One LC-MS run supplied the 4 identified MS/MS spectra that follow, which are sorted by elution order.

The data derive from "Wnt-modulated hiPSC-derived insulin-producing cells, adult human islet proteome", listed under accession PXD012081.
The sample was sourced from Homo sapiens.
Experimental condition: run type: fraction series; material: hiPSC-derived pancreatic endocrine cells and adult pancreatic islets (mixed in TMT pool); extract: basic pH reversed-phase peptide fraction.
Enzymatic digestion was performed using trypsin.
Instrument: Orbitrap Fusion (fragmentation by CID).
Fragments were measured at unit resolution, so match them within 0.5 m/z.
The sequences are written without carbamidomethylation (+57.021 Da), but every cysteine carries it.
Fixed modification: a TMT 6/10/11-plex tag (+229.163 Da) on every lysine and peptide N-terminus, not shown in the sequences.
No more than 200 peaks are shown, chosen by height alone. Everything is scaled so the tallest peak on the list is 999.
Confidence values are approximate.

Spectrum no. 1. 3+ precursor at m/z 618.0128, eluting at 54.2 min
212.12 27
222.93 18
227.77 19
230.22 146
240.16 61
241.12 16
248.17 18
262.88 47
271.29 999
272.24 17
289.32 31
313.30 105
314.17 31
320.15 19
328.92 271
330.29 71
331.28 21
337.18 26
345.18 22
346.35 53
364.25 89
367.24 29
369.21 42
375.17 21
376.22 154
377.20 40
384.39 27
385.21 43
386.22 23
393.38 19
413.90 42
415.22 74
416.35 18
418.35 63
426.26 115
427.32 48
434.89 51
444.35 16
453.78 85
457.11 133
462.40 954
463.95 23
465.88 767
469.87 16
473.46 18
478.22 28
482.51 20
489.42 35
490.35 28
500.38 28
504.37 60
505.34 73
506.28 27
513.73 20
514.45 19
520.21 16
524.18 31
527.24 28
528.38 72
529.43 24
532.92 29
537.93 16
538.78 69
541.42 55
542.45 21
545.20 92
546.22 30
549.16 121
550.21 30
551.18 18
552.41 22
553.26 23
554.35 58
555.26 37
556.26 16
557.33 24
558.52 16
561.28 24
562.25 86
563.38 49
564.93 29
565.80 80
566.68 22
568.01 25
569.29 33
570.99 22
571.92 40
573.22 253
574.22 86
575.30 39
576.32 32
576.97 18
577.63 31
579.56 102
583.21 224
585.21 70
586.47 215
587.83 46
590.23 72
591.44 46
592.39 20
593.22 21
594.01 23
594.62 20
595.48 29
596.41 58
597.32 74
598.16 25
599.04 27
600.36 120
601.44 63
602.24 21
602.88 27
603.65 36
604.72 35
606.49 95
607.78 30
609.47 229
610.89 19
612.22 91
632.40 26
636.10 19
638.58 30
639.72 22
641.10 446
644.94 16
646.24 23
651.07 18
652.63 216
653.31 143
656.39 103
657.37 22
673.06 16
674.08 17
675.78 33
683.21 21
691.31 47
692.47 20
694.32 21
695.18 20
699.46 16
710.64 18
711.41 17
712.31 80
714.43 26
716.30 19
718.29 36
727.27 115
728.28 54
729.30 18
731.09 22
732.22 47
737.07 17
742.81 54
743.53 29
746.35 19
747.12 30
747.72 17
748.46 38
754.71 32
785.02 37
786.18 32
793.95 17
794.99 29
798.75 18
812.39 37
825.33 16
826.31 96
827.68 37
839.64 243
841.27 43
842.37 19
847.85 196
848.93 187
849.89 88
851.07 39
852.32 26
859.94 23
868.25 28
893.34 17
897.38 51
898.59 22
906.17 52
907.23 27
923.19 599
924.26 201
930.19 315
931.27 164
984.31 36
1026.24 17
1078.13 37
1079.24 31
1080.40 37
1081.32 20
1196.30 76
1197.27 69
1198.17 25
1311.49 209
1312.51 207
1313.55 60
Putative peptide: GQIQAVASPDDPIRR (confidence 0.99)
What each peak is:
271.29  y4++
313.30  y2-H2O or y8-H2O+++
328.92  y5++ or b4++
364.25  b5++
376.22  y10+++
415.22  b2
416.35  b2 isotope
528.38  b3
529.43  b3 isotope
612.22  precursor-H2O+++
656.39  y5 or b4
727.27  b5
728.28  b5 isotope
826.31  b6
839.64  b14++
1311.49  b11
1312.51  b11 isotope

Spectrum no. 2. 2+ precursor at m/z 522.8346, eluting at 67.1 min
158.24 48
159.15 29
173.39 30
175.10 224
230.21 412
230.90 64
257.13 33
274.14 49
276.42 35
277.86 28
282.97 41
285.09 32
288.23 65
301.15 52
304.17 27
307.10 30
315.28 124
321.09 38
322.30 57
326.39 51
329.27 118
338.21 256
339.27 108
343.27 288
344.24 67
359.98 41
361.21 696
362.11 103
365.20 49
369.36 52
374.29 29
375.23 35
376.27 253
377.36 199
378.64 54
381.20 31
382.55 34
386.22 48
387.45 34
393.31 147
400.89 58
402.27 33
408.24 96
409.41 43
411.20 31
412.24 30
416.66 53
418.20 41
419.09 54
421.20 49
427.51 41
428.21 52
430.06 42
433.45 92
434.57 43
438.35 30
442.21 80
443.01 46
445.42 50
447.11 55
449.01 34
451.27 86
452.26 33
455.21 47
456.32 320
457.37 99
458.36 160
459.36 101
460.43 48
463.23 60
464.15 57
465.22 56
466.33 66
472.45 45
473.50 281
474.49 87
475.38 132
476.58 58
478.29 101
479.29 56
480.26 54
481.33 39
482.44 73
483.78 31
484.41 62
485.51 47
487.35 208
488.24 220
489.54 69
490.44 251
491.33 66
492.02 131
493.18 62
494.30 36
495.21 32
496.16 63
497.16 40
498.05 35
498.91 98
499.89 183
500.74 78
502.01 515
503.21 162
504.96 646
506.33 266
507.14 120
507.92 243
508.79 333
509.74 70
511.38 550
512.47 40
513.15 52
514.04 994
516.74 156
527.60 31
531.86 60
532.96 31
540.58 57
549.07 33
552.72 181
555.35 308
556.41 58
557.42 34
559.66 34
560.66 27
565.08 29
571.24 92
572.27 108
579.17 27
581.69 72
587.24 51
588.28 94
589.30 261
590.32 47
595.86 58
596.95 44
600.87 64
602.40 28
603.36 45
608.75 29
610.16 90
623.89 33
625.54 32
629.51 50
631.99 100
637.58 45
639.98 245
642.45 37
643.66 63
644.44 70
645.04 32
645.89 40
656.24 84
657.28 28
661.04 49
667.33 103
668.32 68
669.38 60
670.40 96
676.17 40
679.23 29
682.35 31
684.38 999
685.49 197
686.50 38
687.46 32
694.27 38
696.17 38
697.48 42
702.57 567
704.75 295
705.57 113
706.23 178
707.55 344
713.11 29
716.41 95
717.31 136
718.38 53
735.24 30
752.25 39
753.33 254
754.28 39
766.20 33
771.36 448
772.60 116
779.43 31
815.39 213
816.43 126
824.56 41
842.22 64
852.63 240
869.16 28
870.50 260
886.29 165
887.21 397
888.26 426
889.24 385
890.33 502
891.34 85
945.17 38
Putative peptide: LLVESVR (confidence 0.99)
What each peak is:
175.10  y1
274.14  y2
315.28  a1
343.27  b1
361.21  y3
362.11  y3 isotope
456.32  b2
457.37  b2 isotope
514.04  precursor-H2O++
555.35  b3
556.41  b3 isotope
571.24  y5-H2O
572.27  y5-NH3
589.30  y5
590.32  y5 isotope
684.38  b4
685.49  b4 isotope
702.57  y6
771.36  b5
870.50  b6

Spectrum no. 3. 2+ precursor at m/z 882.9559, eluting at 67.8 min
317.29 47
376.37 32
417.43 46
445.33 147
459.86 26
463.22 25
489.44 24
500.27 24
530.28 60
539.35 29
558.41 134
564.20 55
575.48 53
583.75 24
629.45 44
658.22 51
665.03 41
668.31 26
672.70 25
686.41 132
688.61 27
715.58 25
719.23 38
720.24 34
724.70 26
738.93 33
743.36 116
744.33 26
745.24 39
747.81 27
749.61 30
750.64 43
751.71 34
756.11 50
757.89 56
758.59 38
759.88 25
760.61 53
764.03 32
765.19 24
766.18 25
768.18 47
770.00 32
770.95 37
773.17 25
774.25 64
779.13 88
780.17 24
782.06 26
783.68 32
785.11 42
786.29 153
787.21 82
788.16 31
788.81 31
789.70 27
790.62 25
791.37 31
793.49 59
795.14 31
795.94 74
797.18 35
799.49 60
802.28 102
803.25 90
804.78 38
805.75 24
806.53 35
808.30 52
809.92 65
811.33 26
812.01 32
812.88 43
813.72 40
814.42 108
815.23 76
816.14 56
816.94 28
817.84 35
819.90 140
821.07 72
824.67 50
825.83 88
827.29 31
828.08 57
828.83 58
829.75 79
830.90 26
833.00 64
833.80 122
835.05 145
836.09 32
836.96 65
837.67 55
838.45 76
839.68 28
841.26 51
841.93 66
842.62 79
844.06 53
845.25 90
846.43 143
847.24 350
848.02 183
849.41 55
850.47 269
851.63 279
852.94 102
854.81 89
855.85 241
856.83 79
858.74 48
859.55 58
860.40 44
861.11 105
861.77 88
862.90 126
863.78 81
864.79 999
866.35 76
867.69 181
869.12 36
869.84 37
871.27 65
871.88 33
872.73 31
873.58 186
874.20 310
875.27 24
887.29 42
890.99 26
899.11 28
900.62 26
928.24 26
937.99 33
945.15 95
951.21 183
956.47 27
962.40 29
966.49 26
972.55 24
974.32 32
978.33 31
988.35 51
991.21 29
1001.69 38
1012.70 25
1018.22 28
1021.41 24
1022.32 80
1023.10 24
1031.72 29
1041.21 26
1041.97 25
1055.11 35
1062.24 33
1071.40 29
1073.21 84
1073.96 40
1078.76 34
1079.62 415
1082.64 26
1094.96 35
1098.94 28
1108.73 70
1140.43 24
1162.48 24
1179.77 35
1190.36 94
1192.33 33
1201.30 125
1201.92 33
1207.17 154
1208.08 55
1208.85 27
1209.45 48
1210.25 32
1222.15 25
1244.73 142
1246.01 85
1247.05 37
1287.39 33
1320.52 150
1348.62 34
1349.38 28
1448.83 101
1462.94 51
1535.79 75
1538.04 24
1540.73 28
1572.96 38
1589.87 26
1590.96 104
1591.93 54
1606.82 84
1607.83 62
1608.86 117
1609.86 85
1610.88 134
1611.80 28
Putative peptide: SQLQGAMQQFNQR (confidence 0.99)
What each peak is:
317.29  b1
445.33  b2
530.28  a3
558.41  b3
564.20  y4
668.31  b4-H2O
686.41  b4
743.36  b5
744.33  b5 isotope
814.42  b6
874.20  precursor-H2O++
951.21  y7
1079.62  y9
1320.52  y11
1348.62  b10
1448.83  y12
1590.96  b12
1591.93  b12 isotope

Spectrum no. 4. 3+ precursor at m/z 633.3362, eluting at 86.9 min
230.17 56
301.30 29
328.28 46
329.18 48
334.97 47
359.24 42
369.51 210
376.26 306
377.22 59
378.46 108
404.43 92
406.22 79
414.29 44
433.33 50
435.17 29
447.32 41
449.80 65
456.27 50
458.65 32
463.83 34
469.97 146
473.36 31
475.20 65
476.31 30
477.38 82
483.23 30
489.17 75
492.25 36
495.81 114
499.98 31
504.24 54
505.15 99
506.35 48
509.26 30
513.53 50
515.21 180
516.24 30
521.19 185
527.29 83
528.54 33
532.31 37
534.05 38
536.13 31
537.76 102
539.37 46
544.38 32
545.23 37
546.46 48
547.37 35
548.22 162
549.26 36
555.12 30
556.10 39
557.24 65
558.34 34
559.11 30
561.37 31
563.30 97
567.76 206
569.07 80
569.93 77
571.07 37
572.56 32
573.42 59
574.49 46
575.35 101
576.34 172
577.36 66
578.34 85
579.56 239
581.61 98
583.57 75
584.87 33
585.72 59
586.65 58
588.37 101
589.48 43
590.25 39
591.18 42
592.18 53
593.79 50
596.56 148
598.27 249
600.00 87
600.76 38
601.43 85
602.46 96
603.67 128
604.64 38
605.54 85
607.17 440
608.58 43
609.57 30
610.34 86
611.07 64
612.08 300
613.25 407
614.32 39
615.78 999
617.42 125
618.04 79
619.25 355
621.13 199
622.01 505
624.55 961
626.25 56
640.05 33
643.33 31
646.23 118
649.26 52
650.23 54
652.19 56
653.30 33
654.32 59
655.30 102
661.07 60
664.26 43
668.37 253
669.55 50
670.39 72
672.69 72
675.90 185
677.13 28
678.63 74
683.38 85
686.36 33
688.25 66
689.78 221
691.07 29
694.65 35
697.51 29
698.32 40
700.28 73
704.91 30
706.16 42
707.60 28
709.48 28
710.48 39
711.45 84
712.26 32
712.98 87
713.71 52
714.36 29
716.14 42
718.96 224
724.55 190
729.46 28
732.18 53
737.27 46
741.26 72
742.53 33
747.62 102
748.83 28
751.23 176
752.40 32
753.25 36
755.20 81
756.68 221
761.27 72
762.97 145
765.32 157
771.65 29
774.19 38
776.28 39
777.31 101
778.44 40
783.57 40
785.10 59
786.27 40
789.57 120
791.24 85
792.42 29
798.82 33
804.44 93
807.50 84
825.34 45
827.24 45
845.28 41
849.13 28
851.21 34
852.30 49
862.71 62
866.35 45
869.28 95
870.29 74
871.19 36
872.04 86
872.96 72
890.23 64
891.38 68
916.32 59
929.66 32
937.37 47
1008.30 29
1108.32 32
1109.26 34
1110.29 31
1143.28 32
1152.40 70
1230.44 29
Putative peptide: ALIQTCLNSPDSPPR (confidence 0.90)
What each peak is:
301.30  b1
369.51  y3 or y7-H2O++
378.46  y7++
607.17  b9-H2O++
615.78  b9++
668.37  y6
669.55  y6 isotope
756.68  b5